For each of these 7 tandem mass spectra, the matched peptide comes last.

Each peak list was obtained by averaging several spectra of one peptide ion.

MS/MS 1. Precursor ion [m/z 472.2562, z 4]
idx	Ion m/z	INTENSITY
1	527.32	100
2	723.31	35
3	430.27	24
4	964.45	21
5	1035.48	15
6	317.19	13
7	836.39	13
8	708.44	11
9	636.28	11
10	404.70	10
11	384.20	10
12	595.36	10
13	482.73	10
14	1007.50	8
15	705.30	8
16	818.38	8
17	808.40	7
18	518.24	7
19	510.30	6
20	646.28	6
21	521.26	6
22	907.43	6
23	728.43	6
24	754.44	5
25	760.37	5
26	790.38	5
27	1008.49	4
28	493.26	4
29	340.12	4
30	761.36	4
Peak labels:
y3 +AAR: 317.19
y4 +I: 430.27
y5 +P: 527.32
y7 +NL: 754.44
b3 +FVH: 384.20
b4 +H: 521.26
b5 +D: 636.28
b6 +S: 723.31
b7 +I: 836.39
b8 +A: 907.43
b9 +G: 964.45
b9++: 482.73
b10 +A: 1035.48
b10++: 518.24
y5-NH3: 510.30
b6-H2O: 705.30
b7-H2O: 818.38
a4: 493.26
a7: 808.40
a10: 1007.50
internal-HDS: 340.12
a10 13C: 1008.49
Peptide call: FVHHDSIAGAPNLPIAAR (confident, 99%)
Monoisotopic mass: 1884.9959 Da

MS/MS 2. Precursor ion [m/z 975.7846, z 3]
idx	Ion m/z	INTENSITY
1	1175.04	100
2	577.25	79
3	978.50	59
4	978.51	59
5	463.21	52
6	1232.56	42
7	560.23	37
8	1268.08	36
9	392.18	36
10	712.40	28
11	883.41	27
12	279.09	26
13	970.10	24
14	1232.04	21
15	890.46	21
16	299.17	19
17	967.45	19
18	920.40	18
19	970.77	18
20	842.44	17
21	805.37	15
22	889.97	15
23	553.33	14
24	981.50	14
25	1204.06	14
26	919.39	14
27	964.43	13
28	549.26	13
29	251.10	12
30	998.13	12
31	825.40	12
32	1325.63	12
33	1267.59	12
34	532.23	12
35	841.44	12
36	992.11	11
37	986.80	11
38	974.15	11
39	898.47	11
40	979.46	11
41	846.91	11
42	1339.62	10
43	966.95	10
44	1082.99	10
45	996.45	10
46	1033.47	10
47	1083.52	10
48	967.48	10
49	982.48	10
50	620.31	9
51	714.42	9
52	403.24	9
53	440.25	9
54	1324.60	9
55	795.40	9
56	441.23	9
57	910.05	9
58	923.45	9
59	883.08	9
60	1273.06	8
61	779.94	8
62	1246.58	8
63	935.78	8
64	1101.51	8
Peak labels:
y11++: 620.31
y17++: 966.95
y22++: 1232.04
y23++ +A: 1267.59
y24+++ +I: 883.08
b2 +DY: 279.09
b3 +I: 392.18
b4 +A: 463.21
b5 +N: 577.25
b19++: 1082.99
b21++ +AL: 1175.04
y9-NH3: 996.45
b5-NH3: 560.23
a2: 251.10
a5: 549.26
p-NH3+++: 970.10
internal-IAN: 299.17
y17++ 13C: 967.45
y22++ 13C: 1232.56
Peptide call: DYIANPSTMDMAYNVLIDHALAESDR (probable, 90%)
Monoisotopic mass: 2924.3321 Da

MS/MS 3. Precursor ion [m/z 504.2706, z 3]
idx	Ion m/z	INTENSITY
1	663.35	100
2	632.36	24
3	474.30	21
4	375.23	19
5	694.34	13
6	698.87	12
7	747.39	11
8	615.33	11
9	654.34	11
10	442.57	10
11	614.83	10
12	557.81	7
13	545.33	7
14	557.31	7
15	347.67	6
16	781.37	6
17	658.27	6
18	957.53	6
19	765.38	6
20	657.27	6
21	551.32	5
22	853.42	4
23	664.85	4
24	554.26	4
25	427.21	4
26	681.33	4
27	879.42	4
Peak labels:
y3 +LSR: 375.23
y4 +V: 474.30
y5 +A: 545.33
y6 +S: 632.36
y7 +D: 747.39
y9 +PI: 957.53
y10++ +R: 557.31
y11++ +D: 614.83
y12++ +P: 663.35
y12+++: 442.57
y13++ +A: 698.87
b6: 554.26
b9 +PID: 879.42
y12-H2O++: 654.34
internal-PDRPID: 694.34
y10++ 13C: 557.81
y11++ 13C: 615.33
Peptide call: GGAPDRPIDSAVLSR (confident, 99%)
Monoisotopic mass: 1509.7900 Da

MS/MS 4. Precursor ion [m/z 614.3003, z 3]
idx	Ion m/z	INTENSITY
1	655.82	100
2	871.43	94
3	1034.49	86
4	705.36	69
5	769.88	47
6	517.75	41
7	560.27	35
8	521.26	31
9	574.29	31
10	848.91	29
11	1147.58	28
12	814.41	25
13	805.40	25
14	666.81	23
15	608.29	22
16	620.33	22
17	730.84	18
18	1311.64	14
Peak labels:
y4: 521.26
y5 +V: 620.33
y7 +GH: 814.41
y8 +G: 871.43
y9 +Y: 1034.49
y9++: 517.75
y10 +L: 1147.58
y10++: 574.29
y11++ +Y: 655.82
y12++ +V: 705.36
y13++ +E: 769.88
y14++ +A: 805.40
y15++ +S: 848.91
p-H2O+++: 608.29
Peptide call: GSSAEVYLYGGHVTSWK (confident, 99%)
Monoisotopic mass: 1839.8792 Da

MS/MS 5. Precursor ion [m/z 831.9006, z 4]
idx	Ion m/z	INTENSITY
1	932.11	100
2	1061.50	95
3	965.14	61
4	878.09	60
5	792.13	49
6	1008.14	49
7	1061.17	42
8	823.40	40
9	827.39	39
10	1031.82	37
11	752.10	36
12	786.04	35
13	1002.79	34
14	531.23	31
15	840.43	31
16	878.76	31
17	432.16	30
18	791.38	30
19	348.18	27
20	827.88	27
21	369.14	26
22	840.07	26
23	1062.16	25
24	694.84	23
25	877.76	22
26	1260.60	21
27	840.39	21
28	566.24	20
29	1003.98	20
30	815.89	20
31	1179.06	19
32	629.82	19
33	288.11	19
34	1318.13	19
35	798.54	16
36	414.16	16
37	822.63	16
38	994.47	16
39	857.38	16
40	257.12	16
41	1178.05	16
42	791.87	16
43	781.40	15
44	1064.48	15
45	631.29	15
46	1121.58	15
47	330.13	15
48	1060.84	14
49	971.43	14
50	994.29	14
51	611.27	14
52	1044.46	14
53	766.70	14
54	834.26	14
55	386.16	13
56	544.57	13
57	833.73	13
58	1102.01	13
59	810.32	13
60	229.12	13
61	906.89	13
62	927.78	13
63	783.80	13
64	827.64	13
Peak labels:
y3 +SNK: 348.18
y10: 1121.58
y11++ +H: 629.82
y14++ +KDE: 815.89
y20+++: 766.70
y21++ +G: 1178.05
y22+++ +Y: 840.07
y23+++ +L: 877.76
y24+++ +Y: 932.11
y25+++ +V: 965.14
y26+++ +E: 1008.14
y27+++ +A: 1031.82
y28+++ +S: 1060.84
b5: 432.16
b6 +V: 531.23
b12++: 611.27
y17-NH3++: 994.47
b5-H2O: 414.16
p-H2O++++: 827.39
p-NH3++++: 827.64
internal-SAE: 288.11
p-NH3++++ 13C: 827.88
y22+++ 13C: 840.39
y23+++ 13C: 878.09
y28+++ 13C: 1061.17
y28+++ 13C2: 1061.50
Peptide call: GSSAEVYLYGGHVTSWKDEHGDELLFVSNK (probable, 90%)
Monoisotopic mass: 3323.5735 Da

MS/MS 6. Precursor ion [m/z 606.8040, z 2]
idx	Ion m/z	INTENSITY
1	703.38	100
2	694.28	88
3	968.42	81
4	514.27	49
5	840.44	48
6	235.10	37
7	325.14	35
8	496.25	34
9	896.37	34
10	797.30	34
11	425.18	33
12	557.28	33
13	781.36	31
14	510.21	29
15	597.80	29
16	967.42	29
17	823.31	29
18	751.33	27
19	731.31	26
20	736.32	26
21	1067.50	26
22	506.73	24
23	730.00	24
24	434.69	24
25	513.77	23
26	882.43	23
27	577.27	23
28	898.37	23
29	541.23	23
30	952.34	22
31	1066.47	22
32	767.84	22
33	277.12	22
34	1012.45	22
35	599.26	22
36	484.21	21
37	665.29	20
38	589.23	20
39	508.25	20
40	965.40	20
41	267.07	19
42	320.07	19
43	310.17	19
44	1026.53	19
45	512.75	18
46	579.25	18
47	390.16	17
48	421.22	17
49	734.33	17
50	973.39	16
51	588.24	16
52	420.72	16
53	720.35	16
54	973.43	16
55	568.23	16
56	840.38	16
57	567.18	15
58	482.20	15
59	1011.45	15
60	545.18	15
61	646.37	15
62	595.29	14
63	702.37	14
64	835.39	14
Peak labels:
y6: 646.37
y7 +G: 703.38
y8 +H: 840.44
y8++: 420.72
y9 +W: 1026.53
y9++: 513.77
b4: 510.21
b7 +GTE: 797.30
b8 +V: 896.37
b9 +A: 967.42
b9++: 484.21
b10 +V: 1066.47
b7-H2O++: 390.16
a4: 482.20
p-H2O++: 597.80
internal-HGTE: 425.18
y8++ 13C: 421.22
Peptide call: GEWHGTEVAVK (confident, 99%)
Monoisotopic mass: 1211.5935 Da

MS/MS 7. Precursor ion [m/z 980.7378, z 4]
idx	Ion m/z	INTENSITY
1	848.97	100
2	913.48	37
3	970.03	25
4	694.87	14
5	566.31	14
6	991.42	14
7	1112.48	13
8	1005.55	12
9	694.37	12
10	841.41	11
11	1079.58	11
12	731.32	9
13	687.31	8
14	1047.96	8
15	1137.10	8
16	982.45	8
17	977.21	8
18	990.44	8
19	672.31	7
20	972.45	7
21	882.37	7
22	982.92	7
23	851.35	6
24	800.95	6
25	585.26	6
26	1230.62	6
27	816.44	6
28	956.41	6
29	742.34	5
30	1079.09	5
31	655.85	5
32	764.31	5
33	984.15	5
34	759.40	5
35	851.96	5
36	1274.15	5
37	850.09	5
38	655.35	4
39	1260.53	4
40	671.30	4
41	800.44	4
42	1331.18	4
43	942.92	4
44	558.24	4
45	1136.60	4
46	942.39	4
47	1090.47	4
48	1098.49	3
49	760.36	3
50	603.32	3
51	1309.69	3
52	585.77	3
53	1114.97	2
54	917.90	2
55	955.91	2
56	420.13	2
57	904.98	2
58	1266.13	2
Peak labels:
y12++: 694.37
y14++ +VL: 800.44
y15++ +P: 848.97
y15+++: 566.31
y16++ +E: 913.48
y17++ +L: 970.03
y18++ +A: 1005.55
y19++ +F: 1079.09
y20++ +D: 1136.60
y22++ +GM: 1230.62
y23++ +S: 1274.15
b6: 671.30
b7 +A: 742.34
b8 +V: 841.41
b9 +M: 972.45
b11 +C(+57.02)Q: 1260.53
b12++ +I: 687.31
b16++: 882.37
b17++ +F: 955.91
b18++ +A: 991.42
b19++ +L: 1047.96
b20++ +E: 1112.48
y16-NH3++: 904.98
b18-NH3++: 982.92
internal-MC(+57.02)Q: 420.13
y12++ 13C: 694.87
y14++ 13C: 800.95
y19++ 13C: 1079.58
y20++ 13C: 1137.10
Peptide call: GFSHELAVMC(+57.02)QISGMDFALEPVLPPVTARPEHVER (probable, 90%)
Monoisotopic mass: 3918.9219 Da

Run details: The sample originates from Zea mays. Fragmentation by CID.